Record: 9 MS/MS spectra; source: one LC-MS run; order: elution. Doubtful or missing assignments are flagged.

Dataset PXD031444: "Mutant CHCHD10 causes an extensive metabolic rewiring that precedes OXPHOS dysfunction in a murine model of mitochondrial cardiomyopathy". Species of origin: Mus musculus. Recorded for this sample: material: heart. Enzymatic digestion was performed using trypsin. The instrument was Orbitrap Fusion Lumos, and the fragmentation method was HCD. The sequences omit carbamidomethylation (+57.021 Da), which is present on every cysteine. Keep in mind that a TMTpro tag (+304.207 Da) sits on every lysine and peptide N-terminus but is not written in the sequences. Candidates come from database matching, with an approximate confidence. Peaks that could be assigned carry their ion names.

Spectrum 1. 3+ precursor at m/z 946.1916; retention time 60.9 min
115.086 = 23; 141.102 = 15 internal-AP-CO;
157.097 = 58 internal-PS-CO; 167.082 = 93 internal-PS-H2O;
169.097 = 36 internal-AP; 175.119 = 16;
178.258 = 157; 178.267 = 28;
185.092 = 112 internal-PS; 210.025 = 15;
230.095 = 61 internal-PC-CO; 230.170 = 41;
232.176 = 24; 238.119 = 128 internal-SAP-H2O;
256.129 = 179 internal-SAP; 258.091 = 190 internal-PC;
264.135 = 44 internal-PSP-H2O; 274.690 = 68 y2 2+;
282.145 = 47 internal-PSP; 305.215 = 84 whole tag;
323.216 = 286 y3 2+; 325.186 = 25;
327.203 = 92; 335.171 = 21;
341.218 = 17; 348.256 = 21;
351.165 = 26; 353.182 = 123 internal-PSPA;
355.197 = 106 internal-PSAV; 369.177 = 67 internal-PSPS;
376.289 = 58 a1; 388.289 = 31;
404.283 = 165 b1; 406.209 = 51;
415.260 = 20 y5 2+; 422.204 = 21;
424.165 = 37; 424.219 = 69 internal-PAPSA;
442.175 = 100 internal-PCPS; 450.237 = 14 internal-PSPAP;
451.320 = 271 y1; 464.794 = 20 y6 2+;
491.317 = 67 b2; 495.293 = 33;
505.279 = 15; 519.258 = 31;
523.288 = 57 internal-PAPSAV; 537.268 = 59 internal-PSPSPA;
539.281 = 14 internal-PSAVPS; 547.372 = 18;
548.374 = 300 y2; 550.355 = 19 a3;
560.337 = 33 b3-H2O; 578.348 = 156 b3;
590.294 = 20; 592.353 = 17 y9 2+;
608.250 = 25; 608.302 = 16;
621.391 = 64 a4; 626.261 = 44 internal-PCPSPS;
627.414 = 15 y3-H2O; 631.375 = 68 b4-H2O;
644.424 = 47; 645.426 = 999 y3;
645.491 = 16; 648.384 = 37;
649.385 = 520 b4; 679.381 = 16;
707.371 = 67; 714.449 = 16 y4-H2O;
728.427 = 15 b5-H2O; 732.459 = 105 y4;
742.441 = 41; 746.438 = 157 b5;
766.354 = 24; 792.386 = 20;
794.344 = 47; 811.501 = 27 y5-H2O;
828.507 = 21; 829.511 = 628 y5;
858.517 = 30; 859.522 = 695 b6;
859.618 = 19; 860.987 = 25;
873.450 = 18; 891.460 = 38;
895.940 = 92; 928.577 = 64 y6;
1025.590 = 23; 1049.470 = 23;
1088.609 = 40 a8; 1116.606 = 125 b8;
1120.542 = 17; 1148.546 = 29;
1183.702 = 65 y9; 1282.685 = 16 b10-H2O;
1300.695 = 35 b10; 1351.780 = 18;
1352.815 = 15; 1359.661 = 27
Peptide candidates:
1. VSSAPIPCPSPSPAPSAVPSPPK at M+1 [99%]

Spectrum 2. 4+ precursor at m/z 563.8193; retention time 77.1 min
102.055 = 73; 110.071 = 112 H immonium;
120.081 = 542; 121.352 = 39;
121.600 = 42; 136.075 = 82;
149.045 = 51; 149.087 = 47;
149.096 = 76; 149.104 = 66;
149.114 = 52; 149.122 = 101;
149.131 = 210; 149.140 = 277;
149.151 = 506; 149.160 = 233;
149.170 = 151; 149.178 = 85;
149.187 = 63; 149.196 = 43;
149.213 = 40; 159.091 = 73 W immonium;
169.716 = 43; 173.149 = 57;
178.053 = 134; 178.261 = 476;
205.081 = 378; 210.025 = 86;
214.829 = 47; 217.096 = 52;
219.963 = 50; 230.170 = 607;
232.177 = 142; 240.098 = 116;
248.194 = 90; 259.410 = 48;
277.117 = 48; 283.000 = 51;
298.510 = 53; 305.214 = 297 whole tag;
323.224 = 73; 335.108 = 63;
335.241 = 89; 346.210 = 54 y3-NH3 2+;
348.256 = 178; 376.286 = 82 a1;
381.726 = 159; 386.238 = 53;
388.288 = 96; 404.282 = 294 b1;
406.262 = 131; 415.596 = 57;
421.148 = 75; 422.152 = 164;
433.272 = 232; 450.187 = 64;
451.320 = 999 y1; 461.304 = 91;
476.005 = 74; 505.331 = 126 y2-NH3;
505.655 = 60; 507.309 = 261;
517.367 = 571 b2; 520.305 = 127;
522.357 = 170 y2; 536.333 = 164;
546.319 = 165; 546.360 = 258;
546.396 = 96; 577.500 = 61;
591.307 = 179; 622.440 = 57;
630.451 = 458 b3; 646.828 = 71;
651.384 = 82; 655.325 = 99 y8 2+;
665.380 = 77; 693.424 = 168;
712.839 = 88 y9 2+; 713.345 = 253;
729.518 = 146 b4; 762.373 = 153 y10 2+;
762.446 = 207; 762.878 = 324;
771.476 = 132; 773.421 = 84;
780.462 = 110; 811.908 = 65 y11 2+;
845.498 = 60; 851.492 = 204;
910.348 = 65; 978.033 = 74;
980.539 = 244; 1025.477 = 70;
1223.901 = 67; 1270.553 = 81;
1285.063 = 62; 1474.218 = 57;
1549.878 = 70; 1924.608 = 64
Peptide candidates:
1. VLLVVDEPHTDWAK plus a sodium ion in place of a proton (+21.982 Da), site not determined [90%]

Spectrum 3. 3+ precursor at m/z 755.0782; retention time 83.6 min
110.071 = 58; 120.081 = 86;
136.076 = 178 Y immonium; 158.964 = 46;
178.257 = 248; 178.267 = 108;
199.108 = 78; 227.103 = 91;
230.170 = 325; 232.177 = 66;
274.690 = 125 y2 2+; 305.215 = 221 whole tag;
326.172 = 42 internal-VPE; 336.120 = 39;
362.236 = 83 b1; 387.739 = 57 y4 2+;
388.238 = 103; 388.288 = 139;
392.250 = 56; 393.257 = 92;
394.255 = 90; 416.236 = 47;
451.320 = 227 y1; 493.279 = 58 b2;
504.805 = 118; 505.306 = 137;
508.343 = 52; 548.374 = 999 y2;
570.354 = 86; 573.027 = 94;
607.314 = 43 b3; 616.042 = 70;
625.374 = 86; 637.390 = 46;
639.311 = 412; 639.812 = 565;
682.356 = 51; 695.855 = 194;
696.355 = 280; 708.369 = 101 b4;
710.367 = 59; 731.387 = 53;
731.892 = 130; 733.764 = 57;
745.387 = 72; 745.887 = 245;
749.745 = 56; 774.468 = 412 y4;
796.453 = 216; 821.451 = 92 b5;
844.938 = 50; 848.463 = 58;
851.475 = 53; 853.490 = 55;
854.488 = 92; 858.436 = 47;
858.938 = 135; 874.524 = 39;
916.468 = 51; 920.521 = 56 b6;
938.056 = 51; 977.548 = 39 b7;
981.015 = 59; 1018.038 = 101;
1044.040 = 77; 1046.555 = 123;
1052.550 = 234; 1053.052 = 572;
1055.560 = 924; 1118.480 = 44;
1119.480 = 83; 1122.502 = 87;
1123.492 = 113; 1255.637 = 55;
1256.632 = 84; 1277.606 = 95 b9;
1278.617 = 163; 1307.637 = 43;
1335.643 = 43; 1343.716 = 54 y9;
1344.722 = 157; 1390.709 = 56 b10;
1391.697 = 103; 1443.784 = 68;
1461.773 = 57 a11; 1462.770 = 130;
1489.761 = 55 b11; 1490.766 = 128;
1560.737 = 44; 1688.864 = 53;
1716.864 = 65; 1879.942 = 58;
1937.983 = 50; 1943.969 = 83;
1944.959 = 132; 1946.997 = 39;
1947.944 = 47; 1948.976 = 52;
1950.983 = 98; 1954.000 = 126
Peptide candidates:
1. GMNTLVGYDLVPEPK, carrying a sodium ion in place of a proton (+21.982 Da) at an undetermined site [90%]

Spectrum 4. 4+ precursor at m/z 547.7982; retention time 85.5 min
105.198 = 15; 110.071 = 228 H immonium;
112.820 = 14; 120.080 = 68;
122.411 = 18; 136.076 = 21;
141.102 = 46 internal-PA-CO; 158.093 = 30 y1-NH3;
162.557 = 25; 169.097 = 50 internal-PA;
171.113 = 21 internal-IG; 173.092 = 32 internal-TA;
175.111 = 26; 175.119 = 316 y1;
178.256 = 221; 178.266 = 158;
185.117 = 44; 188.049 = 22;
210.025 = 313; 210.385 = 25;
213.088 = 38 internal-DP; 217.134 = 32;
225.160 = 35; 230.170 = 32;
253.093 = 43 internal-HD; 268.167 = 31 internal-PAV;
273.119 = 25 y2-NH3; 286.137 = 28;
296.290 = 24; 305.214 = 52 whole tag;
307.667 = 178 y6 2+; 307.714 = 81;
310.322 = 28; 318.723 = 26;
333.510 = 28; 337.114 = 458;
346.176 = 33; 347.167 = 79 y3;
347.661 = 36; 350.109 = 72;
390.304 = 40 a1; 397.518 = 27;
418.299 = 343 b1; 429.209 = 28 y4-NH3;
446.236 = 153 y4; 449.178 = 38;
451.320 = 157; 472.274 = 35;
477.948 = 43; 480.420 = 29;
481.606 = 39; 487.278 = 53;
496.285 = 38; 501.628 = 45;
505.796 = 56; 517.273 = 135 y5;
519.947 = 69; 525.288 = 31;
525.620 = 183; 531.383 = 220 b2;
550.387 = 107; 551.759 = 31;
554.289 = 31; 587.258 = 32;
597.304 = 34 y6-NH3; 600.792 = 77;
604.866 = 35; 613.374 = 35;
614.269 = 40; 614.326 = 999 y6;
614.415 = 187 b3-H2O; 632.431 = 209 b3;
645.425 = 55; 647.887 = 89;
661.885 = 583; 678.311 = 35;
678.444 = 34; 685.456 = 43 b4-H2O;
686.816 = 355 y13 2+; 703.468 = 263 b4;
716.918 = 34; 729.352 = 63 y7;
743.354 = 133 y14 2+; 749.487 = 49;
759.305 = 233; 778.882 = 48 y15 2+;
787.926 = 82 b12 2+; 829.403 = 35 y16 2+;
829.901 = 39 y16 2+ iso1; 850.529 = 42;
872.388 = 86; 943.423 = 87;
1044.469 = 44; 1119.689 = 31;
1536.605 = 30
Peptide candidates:
1. LITAIGDVVNHDPAVGDR with a sodium ion in place of a proton (+21.982 Da) (unlocalised) [90%]

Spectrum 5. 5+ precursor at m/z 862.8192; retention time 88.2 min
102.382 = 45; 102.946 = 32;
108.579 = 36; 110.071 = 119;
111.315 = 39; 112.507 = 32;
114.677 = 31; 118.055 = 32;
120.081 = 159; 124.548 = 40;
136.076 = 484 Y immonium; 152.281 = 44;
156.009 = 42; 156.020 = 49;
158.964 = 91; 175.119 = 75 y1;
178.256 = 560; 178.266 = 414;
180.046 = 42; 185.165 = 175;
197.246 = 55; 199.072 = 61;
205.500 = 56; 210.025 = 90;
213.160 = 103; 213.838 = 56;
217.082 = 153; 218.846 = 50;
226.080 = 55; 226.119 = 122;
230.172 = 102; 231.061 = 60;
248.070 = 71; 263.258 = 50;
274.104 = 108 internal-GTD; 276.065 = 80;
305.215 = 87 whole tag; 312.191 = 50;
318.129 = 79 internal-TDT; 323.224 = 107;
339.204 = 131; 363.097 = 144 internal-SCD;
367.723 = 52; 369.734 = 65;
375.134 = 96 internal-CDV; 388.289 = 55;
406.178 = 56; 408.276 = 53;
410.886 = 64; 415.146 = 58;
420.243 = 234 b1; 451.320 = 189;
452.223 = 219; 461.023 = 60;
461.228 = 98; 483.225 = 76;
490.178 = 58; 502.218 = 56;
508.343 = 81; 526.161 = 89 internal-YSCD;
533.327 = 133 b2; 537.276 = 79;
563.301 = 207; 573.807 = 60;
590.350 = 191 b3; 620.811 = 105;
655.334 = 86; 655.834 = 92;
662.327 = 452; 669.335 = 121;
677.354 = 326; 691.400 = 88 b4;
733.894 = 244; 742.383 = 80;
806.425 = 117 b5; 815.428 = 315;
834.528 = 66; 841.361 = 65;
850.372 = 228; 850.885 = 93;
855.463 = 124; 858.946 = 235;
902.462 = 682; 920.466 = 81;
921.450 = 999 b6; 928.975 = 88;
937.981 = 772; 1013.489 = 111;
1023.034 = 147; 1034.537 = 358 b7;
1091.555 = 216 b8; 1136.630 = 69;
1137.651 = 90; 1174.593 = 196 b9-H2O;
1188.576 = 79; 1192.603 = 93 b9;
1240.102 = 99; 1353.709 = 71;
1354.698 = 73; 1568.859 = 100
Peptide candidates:
1. DLGTDDLGTYSCDVTDTDGIASSYLIDEEEM[+15.9949]KR at M+1 [90%]

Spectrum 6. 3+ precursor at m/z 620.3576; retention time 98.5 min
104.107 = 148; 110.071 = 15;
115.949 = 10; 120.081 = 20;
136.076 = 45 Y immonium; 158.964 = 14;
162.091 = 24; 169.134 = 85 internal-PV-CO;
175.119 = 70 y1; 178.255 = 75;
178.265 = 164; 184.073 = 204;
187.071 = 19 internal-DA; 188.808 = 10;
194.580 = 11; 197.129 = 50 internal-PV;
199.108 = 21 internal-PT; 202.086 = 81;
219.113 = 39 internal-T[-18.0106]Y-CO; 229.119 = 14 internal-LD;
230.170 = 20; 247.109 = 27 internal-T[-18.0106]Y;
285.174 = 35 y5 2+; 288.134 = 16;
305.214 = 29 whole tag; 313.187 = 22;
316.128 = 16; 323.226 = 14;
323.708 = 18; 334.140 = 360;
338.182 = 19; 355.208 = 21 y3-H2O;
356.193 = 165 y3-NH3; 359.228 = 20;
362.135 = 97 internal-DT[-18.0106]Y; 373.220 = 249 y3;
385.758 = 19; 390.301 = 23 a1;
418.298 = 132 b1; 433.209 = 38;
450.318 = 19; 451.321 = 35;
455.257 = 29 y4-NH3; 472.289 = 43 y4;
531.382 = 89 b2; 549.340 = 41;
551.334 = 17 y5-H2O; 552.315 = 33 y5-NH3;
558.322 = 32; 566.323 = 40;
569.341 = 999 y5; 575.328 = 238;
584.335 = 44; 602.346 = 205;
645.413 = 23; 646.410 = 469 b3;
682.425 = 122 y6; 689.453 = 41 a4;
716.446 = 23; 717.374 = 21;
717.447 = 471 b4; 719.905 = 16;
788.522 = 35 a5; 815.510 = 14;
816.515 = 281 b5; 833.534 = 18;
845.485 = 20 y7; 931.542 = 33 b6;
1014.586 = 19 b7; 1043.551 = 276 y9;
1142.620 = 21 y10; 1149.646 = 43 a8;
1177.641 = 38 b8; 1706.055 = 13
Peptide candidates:
1. LLDAVDT[-18.0106]YIPVPTR [85%]
2. LLDAVD[-18.0106]TYIPVPTR [5%]
The site of the modification is ambiguous.

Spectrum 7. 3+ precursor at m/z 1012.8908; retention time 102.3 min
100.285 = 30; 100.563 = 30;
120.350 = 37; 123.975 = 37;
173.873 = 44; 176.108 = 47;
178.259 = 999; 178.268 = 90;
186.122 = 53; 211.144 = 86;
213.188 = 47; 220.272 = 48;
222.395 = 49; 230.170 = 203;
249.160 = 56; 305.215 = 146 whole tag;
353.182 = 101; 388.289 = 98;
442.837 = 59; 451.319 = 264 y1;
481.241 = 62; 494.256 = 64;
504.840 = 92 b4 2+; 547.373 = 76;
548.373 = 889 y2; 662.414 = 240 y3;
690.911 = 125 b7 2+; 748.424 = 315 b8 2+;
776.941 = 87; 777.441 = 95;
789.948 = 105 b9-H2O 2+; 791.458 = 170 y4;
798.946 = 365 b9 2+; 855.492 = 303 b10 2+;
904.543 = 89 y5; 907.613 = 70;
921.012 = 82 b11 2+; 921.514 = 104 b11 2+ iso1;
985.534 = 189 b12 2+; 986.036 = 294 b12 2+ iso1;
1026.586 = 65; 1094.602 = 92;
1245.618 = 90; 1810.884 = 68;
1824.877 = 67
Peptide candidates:
1. KGITWGEDTLMEYLENPK [99%]

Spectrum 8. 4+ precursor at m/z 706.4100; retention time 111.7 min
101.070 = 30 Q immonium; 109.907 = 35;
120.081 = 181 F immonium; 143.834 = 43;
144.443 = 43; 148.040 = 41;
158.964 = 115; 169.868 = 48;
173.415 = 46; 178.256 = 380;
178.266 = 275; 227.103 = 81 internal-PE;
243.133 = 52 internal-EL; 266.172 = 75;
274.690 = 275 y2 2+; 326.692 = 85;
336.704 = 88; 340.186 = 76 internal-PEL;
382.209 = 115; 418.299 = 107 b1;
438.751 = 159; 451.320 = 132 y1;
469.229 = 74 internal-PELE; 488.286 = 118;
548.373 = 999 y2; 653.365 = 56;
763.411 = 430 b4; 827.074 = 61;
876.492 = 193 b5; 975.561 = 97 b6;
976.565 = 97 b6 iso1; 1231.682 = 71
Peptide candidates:
1. LGCQIVLTPELEGVEFALPK at M+1 [90%]

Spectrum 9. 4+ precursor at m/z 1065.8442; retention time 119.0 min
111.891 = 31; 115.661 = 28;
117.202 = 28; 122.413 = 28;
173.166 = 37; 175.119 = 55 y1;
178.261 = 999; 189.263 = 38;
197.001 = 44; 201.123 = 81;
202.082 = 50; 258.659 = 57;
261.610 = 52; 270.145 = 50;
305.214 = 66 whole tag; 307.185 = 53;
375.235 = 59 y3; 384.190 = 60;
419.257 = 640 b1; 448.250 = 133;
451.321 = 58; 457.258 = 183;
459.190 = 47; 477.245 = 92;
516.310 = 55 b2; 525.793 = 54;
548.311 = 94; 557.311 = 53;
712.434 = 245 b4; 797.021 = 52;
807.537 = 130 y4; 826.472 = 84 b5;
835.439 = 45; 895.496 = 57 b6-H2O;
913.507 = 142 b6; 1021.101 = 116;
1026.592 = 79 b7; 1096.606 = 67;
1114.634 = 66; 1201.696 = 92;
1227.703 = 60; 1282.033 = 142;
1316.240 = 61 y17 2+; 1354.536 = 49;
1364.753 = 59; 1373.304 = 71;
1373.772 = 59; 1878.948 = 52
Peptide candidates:
1. NPPVNSLSLECLTEFTISLEKLENDKSIR at M+1 [80%]
2. NPPVNSLSLECLTEFTISLEKLEN[+0.9840]DKSIR [10%]
The 1 Da shift has two readings: isotope or deamidation.